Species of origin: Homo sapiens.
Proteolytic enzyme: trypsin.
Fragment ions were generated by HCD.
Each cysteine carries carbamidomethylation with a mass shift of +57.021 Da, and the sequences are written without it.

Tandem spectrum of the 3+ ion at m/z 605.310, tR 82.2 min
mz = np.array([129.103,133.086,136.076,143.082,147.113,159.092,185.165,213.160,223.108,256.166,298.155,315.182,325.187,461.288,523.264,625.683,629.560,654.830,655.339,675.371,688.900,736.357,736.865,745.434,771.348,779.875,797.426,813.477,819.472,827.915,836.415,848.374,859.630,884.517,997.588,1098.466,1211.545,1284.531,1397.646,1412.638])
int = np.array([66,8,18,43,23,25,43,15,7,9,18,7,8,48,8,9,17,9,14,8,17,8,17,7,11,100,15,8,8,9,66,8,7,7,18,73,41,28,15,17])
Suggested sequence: [+43.0058]-VISYWRNEFDWKK
Confidence: highly likely, 90%
Modifications: carbamylation on the N-terminus; Calculated mass: 1812.8948 Da; Intensity explained: 49%; Cleavages seen: 6 of 12; From protein: Epoxide hydrolase 1 (EPHX1, P07099); Taxon: Homo sapiens; Precursor neutral mass: 1812.908 Da; Residues the ladder does not order: W5-D10, W11-K12
Labelled peaks:
* 147.113 = y1
* 461.288 = y3
* 654.830 = y9++
* 736.357 = y10++
* 779.875 = y11++
* 836.415 = y12++
* 143.082 = b1
* 256.166 = b2
* 129.103 = y1-H2O
* 325.187 = b3-H2O
* 315.182 = int. WK
* 136.076 = immonium Y
* 159.092 = immonium W